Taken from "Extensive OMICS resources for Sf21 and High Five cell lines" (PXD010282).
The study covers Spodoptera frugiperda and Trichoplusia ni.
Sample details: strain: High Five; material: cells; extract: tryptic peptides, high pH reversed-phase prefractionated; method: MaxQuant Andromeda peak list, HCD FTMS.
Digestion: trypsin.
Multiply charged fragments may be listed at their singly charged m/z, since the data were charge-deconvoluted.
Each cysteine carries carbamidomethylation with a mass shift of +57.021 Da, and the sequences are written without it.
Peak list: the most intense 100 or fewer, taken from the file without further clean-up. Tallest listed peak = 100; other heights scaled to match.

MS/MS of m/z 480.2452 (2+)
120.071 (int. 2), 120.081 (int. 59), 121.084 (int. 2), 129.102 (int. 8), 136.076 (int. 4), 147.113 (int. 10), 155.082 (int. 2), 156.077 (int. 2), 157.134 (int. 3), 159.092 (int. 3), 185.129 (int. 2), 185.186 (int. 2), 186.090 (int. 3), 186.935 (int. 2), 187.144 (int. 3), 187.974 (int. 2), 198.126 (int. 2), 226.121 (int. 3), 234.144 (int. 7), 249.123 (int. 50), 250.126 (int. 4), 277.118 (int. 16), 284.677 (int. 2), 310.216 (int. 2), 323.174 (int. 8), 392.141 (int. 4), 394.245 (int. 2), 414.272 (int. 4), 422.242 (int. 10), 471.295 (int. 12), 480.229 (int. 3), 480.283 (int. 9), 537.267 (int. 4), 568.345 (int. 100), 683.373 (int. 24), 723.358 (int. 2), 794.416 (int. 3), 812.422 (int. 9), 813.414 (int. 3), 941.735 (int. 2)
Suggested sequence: FEDPGPAVK
Probability correct: 0.99
Modified residues: none; Elemental formula: C44H66N10O14; Intensity explained: 84%; Bond coverage: 6 of 8; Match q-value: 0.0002; Source protein: Integrator complex subunit 11 (LOC113503714, A0A7E5WN83); Protein positions: 519-527; Neutral mass: 958.476 Da; Order taken from the database: P6-V8
Matched peaks: 147.11 y1+ +K, 414.27 y4+ +PAV, 471.30 y5+ +G, 568.35 y6+ +P, 284.68 y6++, 683.37 y7+ +D, 812.42 y8+ +E, 277.12 b2+ +FE, 392.14 b3+ +D, 129.10 y1-H2O+, 794.42 y8-H2O+, 249.12 a2+, 155.08 int. PG, 226.12 int. GPA, 323.17 int. PGPA, 422.24 int. PGPAV, 120.08 Imm-F, 121.08 Imm-F M+1, 250.13 a2+ M+1